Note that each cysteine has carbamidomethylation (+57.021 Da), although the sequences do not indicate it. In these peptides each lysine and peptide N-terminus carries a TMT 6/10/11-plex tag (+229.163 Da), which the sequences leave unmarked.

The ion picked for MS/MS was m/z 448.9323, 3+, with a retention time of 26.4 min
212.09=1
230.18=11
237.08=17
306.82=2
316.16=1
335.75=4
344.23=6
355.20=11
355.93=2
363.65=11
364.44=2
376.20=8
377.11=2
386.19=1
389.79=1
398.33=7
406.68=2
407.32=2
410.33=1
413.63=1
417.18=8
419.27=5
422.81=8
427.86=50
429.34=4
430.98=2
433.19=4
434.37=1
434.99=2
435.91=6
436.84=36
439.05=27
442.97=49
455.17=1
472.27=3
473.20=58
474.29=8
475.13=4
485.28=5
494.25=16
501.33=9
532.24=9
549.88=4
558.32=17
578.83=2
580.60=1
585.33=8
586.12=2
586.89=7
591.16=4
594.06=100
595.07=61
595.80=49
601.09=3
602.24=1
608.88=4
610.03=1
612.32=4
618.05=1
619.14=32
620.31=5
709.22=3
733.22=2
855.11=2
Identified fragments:
m/z 376.20: y1 +K
m/z 473.20: y2 +P
m/z 237.08: y2 2+
m/z 363.65: y4 2+ +PR
m/z 435.91: y6 2+ +GS
m/z 501.33: y7 2+ +M
m/z 344.23: b1 +N
m/z 532.24: b3 +MG
m/z 619.14: b4 +S
m/z 436.84: b6 2+ +PR
m/z 485.28: b7 2+ +P
m/z 612.32: y3-NH3
m/z 427.86: b6-H2O 2+
m/z 355.20: y4-NH3 2+ or y4-H2O 2+
m/z 442.97: p-H2O 3+
m/z 377.11: y1 13C
m/z 474.29: y2 13C
m/z 620.31: b4 13C
Peptide candidates: {"NMGSPRPK": "99%"}
Mods: only the fixed ones; Monoisotopic mass: 1343.7749 Da; Precursor mass error: +0.1 ppm; Cleavages seen: 6 of 7; From protein: Beta-adducin (Add2, Q9QYB8); Position in protein: 452-459; Species: Mus musculus; Observed mass: 1343.775 Da; Stretches of unproven order: P5-R6

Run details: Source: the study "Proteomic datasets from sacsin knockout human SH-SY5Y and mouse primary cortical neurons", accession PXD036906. The sample was obtained from Mus musculus. The sample was digested using trypsin. Precursor fragmentation: CID. MS2 resolution: low (0.5 m/z tolerance).